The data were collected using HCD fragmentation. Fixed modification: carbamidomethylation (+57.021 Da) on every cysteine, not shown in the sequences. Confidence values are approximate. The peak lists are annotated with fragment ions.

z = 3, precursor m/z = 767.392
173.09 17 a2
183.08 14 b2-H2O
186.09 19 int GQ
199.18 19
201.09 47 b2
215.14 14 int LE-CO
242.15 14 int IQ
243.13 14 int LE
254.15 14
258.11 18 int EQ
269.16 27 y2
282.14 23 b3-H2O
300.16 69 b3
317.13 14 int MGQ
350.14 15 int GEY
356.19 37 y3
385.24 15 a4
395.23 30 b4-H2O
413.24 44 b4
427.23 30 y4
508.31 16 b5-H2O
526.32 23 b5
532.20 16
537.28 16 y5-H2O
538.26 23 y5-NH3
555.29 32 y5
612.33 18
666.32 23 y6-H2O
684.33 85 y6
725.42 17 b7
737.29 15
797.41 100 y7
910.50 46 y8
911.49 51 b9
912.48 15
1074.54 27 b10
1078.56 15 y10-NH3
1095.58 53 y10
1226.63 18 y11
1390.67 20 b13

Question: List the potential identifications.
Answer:
#1 EAVLIQAGEYMGQLLEQASLH - 99%